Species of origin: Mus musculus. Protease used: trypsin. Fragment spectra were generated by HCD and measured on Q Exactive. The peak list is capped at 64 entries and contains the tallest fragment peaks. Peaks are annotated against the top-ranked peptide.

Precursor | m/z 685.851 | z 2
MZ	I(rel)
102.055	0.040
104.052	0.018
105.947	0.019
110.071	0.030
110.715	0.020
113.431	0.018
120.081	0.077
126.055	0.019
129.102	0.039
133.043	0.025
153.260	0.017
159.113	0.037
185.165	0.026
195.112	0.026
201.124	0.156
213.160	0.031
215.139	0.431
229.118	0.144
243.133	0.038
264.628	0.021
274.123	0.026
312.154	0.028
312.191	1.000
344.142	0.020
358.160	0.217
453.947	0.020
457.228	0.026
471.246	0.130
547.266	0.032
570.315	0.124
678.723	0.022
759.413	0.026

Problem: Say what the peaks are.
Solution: y2 (215.14), y3 (312.19), b2 (229.12), b3 (358.16), b4 (471.25), b5 (570.32), a2 (201.12), internal IV-CO (185.17), internal PP (195.11), internal IV (213.16), internal LE (243.13), internal LC(cam) (274.12), Imm-E (102.06), Imm-C(cam) (133.04)

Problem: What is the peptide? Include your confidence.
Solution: DLEIVLC(cam)SEPPV
Assignment confidence: 0.99

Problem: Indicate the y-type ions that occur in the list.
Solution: y2 and y3.